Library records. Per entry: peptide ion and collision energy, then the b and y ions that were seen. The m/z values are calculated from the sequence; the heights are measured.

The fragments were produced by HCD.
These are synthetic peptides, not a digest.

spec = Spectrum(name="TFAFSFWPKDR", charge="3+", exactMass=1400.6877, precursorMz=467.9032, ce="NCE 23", ms2=[(175.119, 2, "y1"), (249.123, 15, "b2"), (320.160, 3, "b3"), (351.190, 1, "y5^2+"), (424.724, 2, "y6^2+"), (468.240, 16, "y7^2+"), (515.294, 8, "y4"), (541.775, 20, "y8^2+"), (577.293, 100, "y9^2+"), (650.827, 11, "y10^2+"), (701.373, 3, "y5"), (848.441, 1, "y6"), (935.473, 3, "y7")])

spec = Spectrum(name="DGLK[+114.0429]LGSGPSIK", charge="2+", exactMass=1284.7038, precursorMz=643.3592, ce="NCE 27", ms2=[(147.113, 10, "y1"), (173.056, 2, "b2"), (260.197, 3, "y2"), (286.140, 8, "b3"), (347.229, 1, "y3"), (444.282, 7, "y4"), (500.793, 45, "y9^2+"), (501.303, 28, "y5"), (528.278, 28, "b4"), (557.335, 19, "y10^2+"), (585.846, 14, "y11^2+"), (588.335, 13, "y6"), (641.362, 27, "b5"), (645.357, 100, "y7"), (698.383, 3, "b6"), (758.441, 90, "y8"), (785.415, 4, "b7"), (842.437, 2, "b8"), (1000.579, 20, "y9"), (1026.521, 2, "b10"), (1139.605, 4, "b11")])

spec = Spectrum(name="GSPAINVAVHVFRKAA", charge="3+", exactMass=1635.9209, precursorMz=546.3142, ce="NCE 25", ms2=[(145.061, 18, "b2"), (313.151, 6, "b4"), (606.354, 35, "y11^2+"), (662.896, 53, "y12^2+"), (698.415, 35, "y13^2+"), (746.941, 100, "y14^2+")])

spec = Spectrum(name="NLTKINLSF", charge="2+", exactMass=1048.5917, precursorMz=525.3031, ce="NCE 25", ms2=[(166.086, 75, "y1"), (228.134, 59, "b2"), (229.142, 4, "b4^2+"), (253.118, 65, "y2"), (329.182, 6, "b3"), (342.706, 2, "b6^2+"), (366.202, 3, "y3"), (399.248, 13, "b7^2+"), (411.740, 3, "y7^2+"), (442.764, 15, "b8^2+"), (457.277, 3, "b4"), (468.282, 4, "y8^2+"), (480.245, 2, "y4"), (570.361, 18, "b5"), (593.329, 2, "y5"), (684.404, 14, "b6"), (721.424, 14, "y6"), (797.488, 36, "b7"), (822.472, 100, "y7"), (884.520, 22, "b8"), (935.556, 3, "y8")])

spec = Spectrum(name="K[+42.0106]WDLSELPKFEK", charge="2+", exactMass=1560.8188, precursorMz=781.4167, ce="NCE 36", ms2=[(147.113, 12, "y1"), (276.155, 5, "y2"), (357.192, 37, "b2"), (423.224, 29, "y3"), (472.219, 65, "b3"), (551.319, 9, "y4"), (585.303, 3, "b4"), (648.372, 100, "y5"), (761.456, 20, "y6"), (890.498, 4, "y7"), (977.530, 28, "y8"), (1090.614, 14, "y9"), (1205.641, 34, "y10"), (1391.721, 9, "y11")])

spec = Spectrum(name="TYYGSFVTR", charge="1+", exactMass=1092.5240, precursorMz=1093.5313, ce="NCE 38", ms2=[(175.119, 100, "y1"), (265.118, 80, "b2"), (276.167, 26, "y2"), (375.235, 14, "y3"), (428.182, 12, "b3"), (485.203, 11, "b4"), (522.303, 16, "y4"), (666.357, 13, "y6"), (829.420, 11, "y7"), (992.484, 10, "y8")])